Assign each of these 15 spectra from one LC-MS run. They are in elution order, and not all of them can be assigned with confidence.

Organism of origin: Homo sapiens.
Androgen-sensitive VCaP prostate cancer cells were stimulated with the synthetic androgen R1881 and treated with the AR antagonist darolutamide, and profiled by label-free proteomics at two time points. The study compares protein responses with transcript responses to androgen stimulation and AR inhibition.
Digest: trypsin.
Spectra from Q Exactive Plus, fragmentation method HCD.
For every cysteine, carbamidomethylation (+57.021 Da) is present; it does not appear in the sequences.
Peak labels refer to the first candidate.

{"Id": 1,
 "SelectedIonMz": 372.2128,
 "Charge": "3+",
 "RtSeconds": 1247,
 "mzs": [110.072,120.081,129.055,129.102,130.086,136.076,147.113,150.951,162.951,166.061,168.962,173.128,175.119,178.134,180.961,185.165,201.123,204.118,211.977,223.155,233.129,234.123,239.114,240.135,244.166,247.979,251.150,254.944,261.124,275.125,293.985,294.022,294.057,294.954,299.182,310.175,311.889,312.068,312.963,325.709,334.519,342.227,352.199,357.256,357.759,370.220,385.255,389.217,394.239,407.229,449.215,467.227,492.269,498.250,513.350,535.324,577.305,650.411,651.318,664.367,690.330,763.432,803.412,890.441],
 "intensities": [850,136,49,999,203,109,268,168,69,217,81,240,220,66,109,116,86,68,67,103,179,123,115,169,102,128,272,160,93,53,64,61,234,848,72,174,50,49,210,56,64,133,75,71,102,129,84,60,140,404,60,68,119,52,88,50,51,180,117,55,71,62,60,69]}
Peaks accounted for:
147.113  y1
310.175  y2
407.229  y3
204.118  y3²⁺
535.324  y4
664.367  y5
763.432  y6
334.519  y8³⁺
251.150  b2
352.199  b3
129.102  y1-H2O
130.086  y1-NH3
389.217  y3-H2O
492.269  y8-H2O²⁺
223.155  a2
467.227  internal-HTVE
110.072  imm H
136.076  imm Y
Assignment: IHTVEKPYK
Estimated confidence: 0.99
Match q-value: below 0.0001
Neutral mass: 1113.617 Da

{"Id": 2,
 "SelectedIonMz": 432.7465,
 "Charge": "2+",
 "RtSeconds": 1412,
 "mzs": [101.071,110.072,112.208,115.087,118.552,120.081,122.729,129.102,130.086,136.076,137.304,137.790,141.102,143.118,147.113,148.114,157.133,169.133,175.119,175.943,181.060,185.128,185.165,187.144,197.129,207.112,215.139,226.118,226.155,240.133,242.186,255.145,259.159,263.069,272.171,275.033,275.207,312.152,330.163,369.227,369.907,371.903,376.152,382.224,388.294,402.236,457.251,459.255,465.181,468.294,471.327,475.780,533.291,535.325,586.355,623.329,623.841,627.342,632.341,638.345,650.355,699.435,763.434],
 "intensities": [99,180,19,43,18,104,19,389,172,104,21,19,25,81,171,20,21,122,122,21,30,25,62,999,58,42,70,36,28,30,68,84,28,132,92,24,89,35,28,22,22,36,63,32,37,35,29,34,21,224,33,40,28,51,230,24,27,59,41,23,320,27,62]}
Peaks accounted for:
147.113  y1
275.207  y2
388.294  y3
535.325  y4
650.355  y5
763.434  y6
382.224  y6²⁺
215.139  b2
330.163  b3
129.102  y1-H2O
130.086  y1-NH3
471.327  y4-CH4SO
586.355  y5-CH4SO
632.341  y5-H2O
699.435  y6-CH4SO
197.129  b2-H2O
312.152  b3-H2O
187.144  a2
242.186  internal-IK
263.069  internal-DM[Oxidation]
376.152  internal-LDM[Oxidation]
Assignment: TLDM[Oxidation]IKK
Estimated confidence: 0.99
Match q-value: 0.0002
Neutral mass: 863.478 Da

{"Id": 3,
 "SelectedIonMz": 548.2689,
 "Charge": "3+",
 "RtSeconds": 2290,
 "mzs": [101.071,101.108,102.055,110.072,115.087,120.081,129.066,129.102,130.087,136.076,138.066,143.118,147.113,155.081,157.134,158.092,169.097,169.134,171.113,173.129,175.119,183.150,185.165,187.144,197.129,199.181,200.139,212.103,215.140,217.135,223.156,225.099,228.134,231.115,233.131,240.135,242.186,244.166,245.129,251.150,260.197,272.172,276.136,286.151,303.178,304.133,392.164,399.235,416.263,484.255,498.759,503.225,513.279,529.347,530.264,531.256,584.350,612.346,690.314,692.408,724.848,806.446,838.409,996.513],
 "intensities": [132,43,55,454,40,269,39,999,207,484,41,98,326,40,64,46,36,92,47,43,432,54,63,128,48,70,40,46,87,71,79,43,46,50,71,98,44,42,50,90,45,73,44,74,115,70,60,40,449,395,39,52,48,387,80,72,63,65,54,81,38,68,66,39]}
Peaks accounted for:
175.119  y1
303.178  y2
416.263  y3
529.347  y4
692.408  y5
806.446  y6
242.186  b2
690.314  b6
158.092  y1-NH3
286.151  y2-NH3
399.235  y3-NH3
101.071  imm Q
101.108  imm K
102.055  imm E
136.076  imm Y
Assignment: IKEGM[Oxidation]DM[Oxidation]NYIIQR
Estimated confidence: 0.99
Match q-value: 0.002
Neutral mass: 1641.785 Da

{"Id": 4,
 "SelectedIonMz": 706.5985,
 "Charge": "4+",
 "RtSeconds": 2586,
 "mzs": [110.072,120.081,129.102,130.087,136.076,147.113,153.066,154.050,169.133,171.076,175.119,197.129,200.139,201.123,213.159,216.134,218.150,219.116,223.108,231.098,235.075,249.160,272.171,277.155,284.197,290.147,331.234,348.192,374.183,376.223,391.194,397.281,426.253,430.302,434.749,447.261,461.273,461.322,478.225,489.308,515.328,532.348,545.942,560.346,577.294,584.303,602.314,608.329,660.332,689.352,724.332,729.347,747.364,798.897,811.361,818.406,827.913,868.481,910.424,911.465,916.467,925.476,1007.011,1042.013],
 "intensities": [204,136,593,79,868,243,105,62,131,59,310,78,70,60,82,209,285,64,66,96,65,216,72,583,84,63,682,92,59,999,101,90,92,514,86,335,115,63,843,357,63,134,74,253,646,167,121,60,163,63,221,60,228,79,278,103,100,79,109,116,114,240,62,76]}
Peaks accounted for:
175.119  y1
290.147  y2
391.194  y3
478.225  y4
577.294  y5
724.332  y6
811.361  y7
602.314  b5
798.897  b14²⁺
584.303  b16³⁺
925.476  b17²⁺
1007.011  b18²⁺
660.332  y6-CH4SO
747.364  y7-CH4SO
910.424  y8-CH4SO
818.406  b15-H2O²⁺
916.467  b17-H2O²⁺
1042.013  b19-NH3²⁺
231.098  a2
348.192  internal-VTF
447.261  internal-VVTF
110.072  imm H
120.081  imm F
136.076  imm Y
Assignment: EESKKPVVTFQAHDGPVYSM[Oxidation]VSTDR
Estimated confidence: 0.90
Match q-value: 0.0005
Neutral mass: 2822.365 Da

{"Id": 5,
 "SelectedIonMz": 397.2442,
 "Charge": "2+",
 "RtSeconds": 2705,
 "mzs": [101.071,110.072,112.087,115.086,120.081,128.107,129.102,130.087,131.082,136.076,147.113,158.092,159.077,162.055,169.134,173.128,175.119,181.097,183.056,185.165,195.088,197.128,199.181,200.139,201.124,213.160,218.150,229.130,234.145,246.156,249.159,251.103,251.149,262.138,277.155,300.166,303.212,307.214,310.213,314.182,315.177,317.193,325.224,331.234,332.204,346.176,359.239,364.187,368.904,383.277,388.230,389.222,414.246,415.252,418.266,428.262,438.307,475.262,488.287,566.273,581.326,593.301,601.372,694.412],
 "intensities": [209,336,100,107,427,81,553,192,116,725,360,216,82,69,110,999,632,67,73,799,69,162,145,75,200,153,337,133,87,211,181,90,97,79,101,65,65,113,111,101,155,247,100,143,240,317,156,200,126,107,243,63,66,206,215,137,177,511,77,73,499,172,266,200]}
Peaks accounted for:
147.113  y1
218.150  y2
331.234  y3
418.266  y4
581.326  y5
694.412  y6
213.160  b2
129.102  y1-H2O
130.087  y1-NH3
200.139  y2-H2O
201.124  y2-NH3
185.165  a2
346.176  internal-LYS-H2O
364.187  internal-LYS
136.076  imm Y
Assignment: VLYSLAK
Estimated confidence: 0.99
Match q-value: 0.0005
Neutral mass: 792.474 Da

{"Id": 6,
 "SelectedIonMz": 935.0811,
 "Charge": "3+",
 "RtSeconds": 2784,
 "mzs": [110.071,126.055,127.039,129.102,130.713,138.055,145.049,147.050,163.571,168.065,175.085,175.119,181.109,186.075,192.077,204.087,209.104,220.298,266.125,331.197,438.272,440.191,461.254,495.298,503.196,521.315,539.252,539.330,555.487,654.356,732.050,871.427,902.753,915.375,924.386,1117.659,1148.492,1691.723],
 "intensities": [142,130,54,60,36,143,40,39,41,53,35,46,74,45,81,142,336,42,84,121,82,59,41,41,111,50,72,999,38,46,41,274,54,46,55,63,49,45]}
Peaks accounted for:
175.119  y1
539.330  y5
654.356  y6
209.104  b2
266.125  b3
181.109  a2
110.071  imm H
Assignment: AHGGPNFM[Oxidation]M[Oxidation]HSGISQASEYDDPPGLR
Estimated confidence: 0.60
Neutral mass: 2802.221 Da

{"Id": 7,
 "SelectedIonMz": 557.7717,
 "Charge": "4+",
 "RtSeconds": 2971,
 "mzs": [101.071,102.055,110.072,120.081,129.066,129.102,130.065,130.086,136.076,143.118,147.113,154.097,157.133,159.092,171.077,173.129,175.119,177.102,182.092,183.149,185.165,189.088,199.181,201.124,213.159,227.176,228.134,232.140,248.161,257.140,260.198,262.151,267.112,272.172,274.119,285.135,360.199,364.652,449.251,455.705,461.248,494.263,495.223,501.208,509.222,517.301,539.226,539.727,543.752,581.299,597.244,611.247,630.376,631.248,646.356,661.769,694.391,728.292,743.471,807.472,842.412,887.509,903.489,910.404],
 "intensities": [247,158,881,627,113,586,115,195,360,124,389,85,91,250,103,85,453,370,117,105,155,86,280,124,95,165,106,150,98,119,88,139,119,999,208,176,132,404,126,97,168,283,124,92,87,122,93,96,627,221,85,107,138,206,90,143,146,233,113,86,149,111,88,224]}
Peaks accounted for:
147.113  y1
260.198  y2
494.263  y4
581.299  y5
694.391  y6
807.472  y7
597.244  b10²⁺
661.769  b11²⁺
129.102  y1-H2O
130.086  y1-NH3
517.301  y5-CH4SO
743.471  y7-CH4SO
189.088  a2
102.055  imm E
110.072  imm H
Assignment: TDM[Oxidation]EHLSPEHEVILSSM[Oxidation]IK
Estimated confidence: 0.90
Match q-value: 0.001
Neutral mass: 2227.058 Da

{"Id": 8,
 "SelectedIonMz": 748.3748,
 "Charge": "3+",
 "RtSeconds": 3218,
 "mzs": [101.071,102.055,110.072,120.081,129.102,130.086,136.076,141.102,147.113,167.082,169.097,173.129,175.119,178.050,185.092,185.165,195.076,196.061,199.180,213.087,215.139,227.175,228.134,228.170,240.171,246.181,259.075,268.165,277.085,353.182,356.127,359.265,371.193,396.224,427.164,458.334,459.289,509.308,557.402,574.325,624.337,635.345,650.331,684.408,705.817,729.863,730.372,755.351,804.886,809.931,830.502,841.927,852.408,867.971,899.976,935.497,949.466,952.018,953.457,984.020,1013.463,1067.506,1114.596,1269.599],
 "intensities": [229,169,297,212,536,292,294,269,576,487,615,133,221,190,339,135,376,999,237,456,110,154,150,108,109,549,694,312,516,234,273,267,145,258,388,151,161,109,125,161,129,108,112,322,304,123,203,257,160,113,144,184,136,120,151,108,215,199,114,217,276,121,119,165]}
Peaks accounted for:
147.113  y1
246.181  y2
359.265  y3
458.334  y4
557.402  y5
830.502  y8
1114.596  y10
729.863  y13²⁺
899.976  y16²⁺
935.497  y17²⁺
984.020  y18²⁺
277.085  b2
129.102  y1-H2O
130.086  y1-NH3
228.170  y2-H2O
841.927  y15-NH3²⁺
867.971  y16-CH4SO²⁺
952.018  y18-CH4SO²⁺
213.087  b2-CH4SO
259.075  b2-H2O
356.127  b3-H2O
427.164  b4-H2O
102.055  a1
268.165  internal-PAV
396.224  internal-PAVQ
509.308  internal-PAVQL
624.337  internal-PAVQLD
101.071  imm Q
110.072  imm H
Assignment: EM[Oxidation]PAVQLDTQHM[Oxidation]GTDVVIVK
Estimated confidence: 0.99
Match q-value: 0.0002
Neutral mass: 2242.103 Da

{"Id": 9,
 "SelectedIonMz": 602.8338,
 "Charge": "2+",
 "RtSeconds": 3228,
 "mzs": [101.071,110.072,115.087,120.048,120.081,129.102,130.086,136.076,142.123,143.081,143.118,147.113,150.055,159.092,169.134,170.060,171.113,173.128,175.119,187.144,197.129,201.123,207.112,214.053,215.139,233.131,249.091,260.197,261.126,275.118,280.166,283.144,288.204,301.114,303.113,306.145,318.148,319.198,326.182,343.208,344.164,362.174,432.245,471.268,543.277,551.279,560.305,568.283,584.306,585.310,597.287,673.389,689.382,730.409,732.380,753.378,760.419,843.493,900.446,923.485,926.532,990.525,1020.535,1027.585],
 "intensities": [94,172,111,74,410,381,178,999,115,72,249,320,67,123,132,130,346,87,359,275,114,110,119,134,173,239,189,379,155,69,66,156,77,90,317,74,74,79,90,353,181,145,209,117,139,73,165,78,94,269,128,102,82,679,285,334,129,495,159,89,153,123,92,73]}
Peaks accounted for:
147.113  y1
260.197  y2
432.245  y4
560.305  y5
673.389  y6
730.409  y7
843.493  y8
990.525  y9
215.139  b2
362.174  b3
129.102  y1-H2O
130.086  y1-NH3
543.277  y5-NH3
926.532  y9-CH4SO
197.129  b2-H2O
344.164  b3-H2O
187.144  a2
301.114  internal-QGD
318.148  internal-M[Oxidation]LG
101.071  imm Q
Assignment: ITM[Oxidation]LGIQGDLK
Estimated confidence: 0.99
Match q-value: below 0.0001
Neutral mass: 1203.653 Da
Probably co-isolated: AAYFGVYDTAK [z=2] - b2 143.081, b3 306.145, y3 319.198, y5 597.287, y7 753.378, y8 900.446

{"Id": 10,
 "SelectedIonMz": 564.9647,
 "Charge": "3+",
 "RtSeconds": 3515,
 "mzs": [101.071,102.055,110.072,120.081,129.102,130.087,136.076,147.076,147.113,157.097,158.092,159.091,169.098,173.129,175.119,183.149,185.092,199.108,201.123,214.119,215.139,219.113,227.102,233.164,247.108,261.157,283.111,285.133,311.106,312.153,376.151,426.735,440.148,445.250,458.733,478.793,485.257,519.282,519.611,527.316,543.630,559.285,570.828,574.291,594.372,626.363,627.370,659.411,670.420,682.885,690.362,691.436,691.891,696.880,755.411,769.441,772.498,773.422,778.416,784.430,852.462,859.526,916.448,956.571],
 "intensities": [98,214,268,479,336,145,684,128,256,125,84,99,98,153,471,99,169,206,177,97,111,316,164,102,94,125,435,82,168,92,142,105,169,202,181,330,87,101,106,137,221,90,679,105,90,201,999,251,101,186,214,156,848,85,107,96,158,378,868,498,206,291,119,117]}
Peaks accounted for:
175.119  y1
445.250  y4
574.291  y5
784.430  y7
527.316  y9²⁺
570.828  y10²⁺
627.370  y11²⁺
691.891  y12²⁺
773.422  y13²⁺
311.106  b2
440.148  b3
158.092  y1-NH3
682.885  y12-H2O²⁺
247.108  b2-CH4SO
376.151  b3-CH4SO
283.111  a2
543.630  p-CH4SO³⁺
559.285  p-NH3³⁺
173.129  internal-LS-CO
201.123  internal-LS
214.119  internal-NV
102.055  imm E
136.076  imm Y
Assignment: M[Oxidation]YELSLRPIEGNVR
Estimated confidence: 0.99
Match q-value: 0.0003
Neutral mass: 1691.872 Da
Probably co-isolated: SSPSLTILAGGK [z=2] - y1 147.113, y3 261.157, y7 659.411, y9 859.526, y10 956.571

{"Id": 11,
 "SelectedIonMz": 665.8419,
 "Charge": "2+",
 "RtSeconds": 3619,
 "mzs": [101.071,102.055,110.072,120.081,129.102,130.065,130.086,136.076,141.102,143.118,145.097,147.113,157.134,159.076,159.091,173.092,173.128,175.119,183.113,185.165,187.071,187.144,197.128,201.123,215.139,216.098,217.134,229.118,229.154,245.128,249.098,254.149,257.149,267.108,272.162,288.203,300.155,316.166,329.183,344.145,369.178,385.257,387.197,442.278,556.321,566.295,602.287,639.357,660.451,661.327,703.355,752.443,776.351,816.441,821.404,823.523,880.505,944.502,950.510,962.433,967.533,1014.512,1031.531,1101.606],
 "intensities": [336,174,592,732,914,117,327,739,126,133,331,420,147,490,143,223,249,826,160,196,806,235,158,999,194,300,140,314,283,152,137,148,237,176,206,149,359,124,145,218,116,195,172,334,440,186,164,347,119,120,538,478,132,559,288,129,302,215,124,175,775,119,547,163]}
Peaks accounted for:
175.119  y1
288.203  y2
385.257  y3
442.278  y4
556.321  y5
703.355  y6
816.441  y7
944.502  y8
1031.531  y9
187.071  b2
300.155  b3
639.357  y6-CH4SO
752.443  y7-CH4SO
880.505  y8-CH4SO
967.533  y9-CH4SO
1014.512  y9-NH3
369.178  b4-H2O
159.076  a2
272.162  a3
329.183  internal-LSQ
101.071  imm Q
Assignment: DALSQLM[Oxidation]NGPIR
Estimated confidence: 0.99
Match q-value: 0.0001
Neutral mass: 1329.669 Da

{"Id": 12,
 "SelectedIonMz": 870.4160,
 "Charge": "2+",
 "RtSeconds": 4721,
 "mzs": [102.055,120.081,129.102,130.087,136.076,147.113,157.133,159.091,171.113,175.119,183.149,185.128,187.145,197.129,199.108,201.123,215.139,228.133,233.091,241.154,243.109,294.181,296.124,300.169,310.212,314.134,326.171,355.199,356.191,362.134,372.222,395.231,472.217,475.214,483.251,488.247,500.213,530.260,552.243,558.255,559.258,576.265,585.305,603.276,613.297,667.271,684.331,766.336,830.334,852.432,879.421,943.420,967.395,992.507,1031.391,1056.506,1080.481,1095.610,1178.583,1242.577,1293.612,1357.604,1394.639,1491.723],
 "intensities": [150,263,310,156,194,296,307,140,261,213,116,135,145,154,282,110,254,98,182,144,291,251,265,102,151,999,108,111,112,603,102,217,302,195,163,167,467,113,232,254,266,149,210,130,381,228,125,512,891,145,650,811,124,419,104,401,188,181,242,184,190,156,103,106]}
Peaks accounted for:
175.119  y1
552.243  y4
667.271  y5
830.334  y6
943.420  y7
472.217  y7²⁺
1056.506  y8
1242.577  y9
1357.604  y10
185.128  b2
684.331  b6
488.247  y4-CH4SO
603.276  y5-CH4SO
766.336  y6-CH4SO
879.421  y7-CH4SO
992.507  y8-CH4SO
1178.583  y9-CH4SO
1293.612  y10-CH4SO
157.133  a2
296.124  internal-PTD-H2O
314.134  internal-PTD
500.213  internal-PTDW
613.297  internal-PTDWL
102.055  imm E
136.076  imm Y
159.091  imm W
Assignment: ALPTDWLIYDEM[Oxidation]TR
Estimated confidence: 0.99
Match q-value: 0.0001
Neutral mass: 1738.817 Da

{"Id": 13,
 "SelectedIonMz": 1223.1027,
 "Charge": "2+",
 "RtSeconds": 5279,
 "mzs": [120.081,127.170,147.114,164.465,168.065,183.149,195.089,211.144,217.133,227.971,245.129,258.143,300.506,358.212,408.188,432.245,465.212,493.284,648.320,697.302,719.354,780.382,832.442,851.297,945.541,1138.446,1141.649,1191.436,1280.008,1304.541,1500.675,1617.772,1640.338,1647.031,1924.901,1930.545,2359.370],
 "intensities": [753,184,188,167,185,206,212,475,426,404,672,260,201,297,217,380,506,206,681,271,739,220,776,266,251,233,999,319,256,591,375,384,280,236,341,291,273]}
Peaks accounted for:
147.114  y1
432.245  y4
648.320  y6
719.354  y7
832.442  y8
945.541  y9
1141.649  y11
1617.772  y15
1924.901  y18
211.144  b2
358.212  b3
1304.541  b11
1500.675  b13
258.143  y2-H2O
183.149  a2
217.133  internal-PF-CO
245.129  internal-PF
465.212  internal-PFYG
120.081  imm F
Assignment: IPFYGSYTEMDPVIIASEGVEK
Estimated confidence: 0.99
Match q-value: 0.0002
Neutral mass: 2444.191 Da

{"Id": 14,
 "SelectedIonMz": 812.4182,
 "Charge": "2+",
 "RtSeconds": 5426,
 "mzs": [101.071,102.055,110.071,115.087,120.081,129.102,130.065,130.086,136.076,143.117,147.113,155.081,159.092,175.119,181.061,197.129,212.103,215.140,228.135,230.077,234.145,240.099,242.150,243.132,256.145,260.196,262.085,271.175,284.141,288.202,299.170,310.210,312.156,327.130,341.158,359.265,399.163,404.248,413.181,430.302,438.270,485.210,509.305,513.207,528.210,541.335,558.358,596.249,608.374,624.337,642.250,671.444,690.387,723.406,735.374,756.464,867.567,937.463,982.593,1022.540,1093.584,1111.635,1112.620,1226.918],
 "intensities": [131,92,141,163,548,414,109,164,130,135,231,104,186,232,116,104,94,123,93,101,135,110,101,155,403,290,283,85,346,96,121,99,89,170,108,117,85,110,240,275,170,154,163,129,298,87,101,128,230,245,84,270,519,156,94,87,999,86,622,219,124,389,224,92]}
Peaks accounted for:
147.113  y1
260.196  y2
359.265  y3
430.302  y4
558.358  y5
671.444  y6
867.567  y8
982.593  y9
1111.635  y10
230.077  b3
327.130  b4
513.207  b5
642.250  b6
129.102  y1-H2O
130.086  y1-NH3
541.335  y5-NH3
485.210  a5
212.103  internal-GGP
299.170  internal-QAV
310.210  internal-PVL
312.156  internal-DPV
341.158  internal-GPW
413.181  internal-PWE
438.270  internal-PVLQ
509.305  internal-PVLQA
528.210  internal-PWED
608.374  internal-PVLQAV
101.071  imm Q
102.055  imm E
159.092  imm W
Assignment: DGGPWEDPVLQAVLK
Estimated confidence: 0.90
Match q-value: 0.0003
Neutral mass: 1622.822 Da

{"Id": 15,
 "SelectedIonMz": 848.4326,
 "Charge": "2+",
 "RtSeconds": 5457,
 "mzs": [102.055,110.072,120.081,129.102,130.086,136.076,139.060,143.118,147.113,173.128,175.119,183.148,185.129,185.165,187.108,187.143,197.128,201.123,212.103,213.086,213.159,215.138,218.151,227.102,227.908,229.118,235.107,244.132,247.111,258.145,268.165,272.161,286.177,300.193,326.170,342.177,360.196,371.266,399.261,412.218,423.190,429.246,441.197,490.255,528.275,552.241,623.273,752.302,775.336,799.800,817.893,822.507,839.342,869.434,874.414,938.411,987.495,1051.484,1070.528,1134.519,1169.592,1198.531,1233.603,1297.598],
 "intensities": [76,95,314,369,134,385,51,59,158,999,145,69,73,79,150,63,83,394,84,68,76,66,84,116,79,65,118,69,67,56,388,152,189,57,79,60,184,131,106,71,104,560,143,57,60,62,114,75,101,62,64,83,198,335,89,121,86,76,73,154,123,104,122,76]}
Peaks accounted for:
147.113  y1
423.190  y3
552.241  y4
623.273  y5
752.302  y6
839.342  y7
938.411  y8
1051.484  y9
1198.531  y10
1297.598  y11
187.108  b2
286.177  b3
399.261  b4
129.102  y1-H2O
130.086  y1-NH3
258.145  y2-H2O
874.414  y8-CH4SO
987.495  y9-CH4SO
1233.603  y11-CH4SO
268.165  b3-H2O
371.266  a4
300.193  internal-SVI
360.196  internal-IVM[Oxidation]
102.055  imm E
Assignment: VSVIVM[Oxidation]LVSEAEM[Oxidation]EK
Estimated confidence: 0.99
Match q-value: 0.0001
Neutral mass: 1694.851 Da